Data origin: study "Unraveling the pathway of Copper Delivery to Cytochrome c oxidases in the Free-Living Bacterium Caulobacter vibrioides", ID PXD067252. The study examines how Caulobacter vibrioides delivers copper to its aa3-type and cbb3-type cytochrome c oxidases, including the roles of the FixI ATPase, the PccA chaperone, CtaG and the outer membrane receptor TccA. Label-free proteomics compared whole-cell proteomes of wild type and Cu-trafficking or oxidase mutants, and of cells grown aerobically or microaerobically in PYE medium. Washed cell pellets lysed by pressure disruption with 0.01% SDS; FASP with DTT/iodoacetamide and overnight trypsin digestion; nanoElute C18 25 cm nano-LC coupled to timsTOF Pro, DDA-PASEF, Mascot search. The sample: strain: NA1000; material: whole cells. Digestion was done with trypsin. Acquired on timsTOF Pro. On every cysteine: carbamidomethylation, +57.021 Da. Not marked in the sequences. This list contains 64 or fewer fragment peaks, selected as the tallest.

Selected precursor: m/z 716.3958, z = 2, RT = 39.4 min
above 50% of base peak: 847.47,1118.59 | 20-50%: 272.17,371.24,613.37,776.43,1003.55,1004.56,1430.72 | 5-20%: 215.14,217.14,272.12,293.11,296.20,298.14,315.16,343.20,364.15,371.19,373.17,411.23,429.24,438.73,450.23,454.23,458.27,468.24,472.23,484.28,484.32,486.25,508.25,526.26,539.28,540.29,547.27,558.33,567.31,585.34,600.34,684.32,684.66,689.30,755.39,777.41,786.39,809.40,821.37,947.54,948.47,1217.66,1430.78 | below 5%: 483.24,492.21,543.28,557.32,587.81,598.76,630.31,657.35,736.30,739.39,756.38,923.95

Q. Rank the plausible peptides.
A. ITVDGVAYEIVPR (confidence 99%)

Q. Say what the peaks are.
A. 215.14: b2, 272.12: VDG internal, 293.11: YE internal, 296.20: b3-H2O, 371.24: y3, 373.17: TVDG internal, 411.23: b4-H2O, 429.24: b4, 468.24: b5-H2O, 484.32: y4, 486.25: b5, 567.31: b6-H2O, 613.37: y5, 776.43: y6, 847.47: y7, 948.47: b9, 1003.55: y9, 1118.59: y10, 1217.66: y11

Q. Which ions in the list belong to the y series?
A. y3, y4, y5, y6, y7, y9, y10 and y11.